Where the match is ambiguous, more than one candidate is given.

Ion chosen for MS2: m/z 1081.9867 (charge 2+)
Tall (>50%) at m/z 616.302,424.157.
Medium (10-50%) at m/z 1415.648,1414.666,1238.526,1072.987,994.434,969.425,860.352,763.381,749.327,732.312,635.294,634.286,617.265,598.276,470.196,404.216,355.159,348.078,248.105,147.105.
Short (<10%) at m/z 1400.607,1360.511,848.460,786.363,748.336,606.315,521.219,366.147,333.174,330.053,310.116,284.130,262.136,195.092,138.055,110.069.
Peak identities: 616.302 (y6), 424.157 (b4), 749.327 (b7), 1072.987 (precursor-H2O(2+)), 404.216 (y4), 598.276 (y6-H2O), 994.434 (y9), 969.425 (b9), 617.265 (b6-NH3), 634.286 (b6), 110.069 (immonium H), 262.136 (y2), 310.116 (b3), 333.174 (y3), 521.219 (b5), 1400.607 (b13)
First choice: HGDNPLN[+0.9840]GYSIC[+57.0215]AFPDAADK [95%]
PTMs: deamidation on N7 and carbamidomethylation on C12
Chemical formula: C93H135N25O33S
Calculated monoisotopic mass: 2161.9375 Da
Precursor error: +9.9 ppm
Matched intensity: 60%
Bond coverage: 12 of 19
From protein: Protein/nucleic acid deglycase HchA (hchA, Q8XB78)
Species: Escherichia coli

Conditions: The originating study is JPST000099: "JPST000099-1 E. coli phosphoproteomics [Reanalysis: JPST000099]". Organism of origin: Escherichia coli. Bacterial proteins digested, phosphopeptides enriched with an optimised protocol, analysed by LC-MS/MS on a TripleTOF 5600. Sample conditions: extract: phosphopeptide enrichment. enzyme=trypsin. These spectra were measured on TripleTOF 5600.